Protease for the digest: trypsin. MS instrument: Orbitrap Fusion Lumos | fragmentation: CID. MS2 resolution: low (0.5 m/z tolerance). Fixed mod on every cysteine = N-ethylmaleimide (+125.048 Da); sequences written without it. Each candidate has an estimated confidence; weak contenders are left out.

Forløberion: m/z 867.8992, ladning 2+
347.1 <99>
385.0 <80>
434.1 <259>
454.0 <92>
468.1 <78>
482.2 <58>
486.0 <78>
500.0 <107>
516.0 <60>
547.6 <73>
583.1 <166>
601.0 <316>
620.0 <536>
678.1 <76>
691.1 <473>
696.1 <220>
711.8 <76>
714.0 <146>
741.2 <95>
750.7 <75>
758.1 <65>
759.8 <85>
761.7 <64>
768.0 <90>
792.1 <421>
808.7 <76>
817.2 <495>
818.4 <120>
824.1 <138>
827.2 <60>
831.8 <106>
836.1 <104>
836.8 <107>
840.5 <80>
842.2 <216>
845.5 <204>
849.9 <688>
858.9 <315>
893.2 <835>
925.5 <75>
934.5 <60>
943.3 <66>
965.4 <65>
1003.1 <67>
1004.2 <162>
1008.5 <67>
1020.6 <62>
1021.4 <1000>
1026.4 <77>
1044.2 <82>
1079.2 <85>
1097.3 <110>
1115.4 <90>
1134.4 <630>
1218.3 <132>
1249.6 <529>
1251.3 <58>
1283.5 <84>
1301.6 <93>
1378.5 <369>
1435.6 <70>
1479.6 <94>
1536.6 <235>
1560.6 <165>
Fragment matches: 1021.4 = y9; 893.2 = y8; 1134.4 = y10; 620.0 = y5; 1249.6 = y11; 817.2 = y15++; 691.1 = y6; 792.1 = y7; 1378.5 = y12; 601.0 = b6; 858.9 = p-H2O++; 434.1 = y4; 1536.6 = y14; 696.1 = b7-H2O; 842.2 = b8; 583.1 = b6-H2O; 1560.6 = b15; 1004.2 = y9-NH3; 714.0 = b7; 824.1 = b8-H2O; 1097.3 = b11-H2O; 347.1 = y3; 1479.6 = y13; 1301.6 = b12; 1115.4 = b11; 759.8 = y14-H2O++; 1283.5 = b12-H2O; 1044.2 = b10; 468.1 = b5-H2O; 486.0 = b5; 1026.4 = b10-H2O; 943.3 = b9
Candidate: TPGTEDIQTTAWSGDR
Certainty: 99%
Modifications: none; Molecular formula: C72H111N21O29; Precursor error: -1.0 ppm; Cleavages seen: 14 of 15; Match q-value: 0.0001; Precursor neutral mass: 1733.784 Da; Residues whose order the peaks leave open: G14-D15